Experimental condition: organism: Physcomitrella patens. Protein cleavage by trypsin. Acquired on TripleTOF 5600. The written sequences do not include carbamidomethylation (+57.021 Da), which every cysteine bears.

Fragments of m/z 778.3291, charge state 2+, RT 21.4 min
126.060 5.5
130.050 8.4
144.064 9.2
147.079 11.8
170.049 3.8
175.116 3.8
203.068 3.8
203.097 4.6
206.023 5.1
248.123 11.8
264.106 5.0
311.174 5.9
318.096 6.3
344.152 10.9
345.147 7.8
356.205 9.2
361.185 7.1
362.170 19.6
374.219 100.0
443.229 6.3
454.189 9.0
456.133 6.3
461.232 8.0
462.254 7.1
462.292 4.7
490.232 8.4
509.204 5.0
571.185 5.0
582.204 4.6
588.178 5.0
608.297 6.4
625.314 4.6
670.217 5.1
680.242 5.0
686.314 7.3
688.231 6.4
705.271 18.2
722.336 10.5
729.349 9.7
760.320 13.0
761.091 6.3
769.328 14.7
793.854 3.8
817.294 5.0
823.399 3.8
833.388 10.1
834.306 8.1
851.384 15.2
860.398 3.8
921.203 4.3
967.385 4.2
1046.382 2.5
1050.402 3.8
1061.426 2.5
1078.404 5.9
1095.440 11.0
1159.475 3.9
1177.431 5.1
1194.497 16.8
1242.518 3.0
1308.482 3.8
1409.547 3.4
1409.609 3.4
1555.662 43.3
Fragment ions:
y1-NH3 130.050
y1 147.079
b2 203.068
y2 248.123
b3 318.096
y3-H2O 344.152
y3-NH3 345.147
y3 362.170
y4-H2O 443.229
y4 461.232
VENF internal 490.232
y5 608.297
b7-NH3 688.231
b7 705.271
y6 722.336
parent-H2O^2 769.328
b8-NH3 817.294
y7-H2O 833.388
b8 834.306
y7 851.384
b10-NH3 1078.404
b10 1095.440
b11 1194.497
b13 1409.609
parent 1555.662
Match: SDDSSNVENFVNTQ
Reliability: 99%
Mods: none
Calculated mass: 1554.6434 Da
Explained intensity: 48%
Backbone bonds with an ion: 9 of 13
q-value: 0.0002
Measured neutral mass: 1554.644 Da
Cleavage: one end was not made by the enzyme
Residues whose order the peaks leave open: S1-D2, S4-V7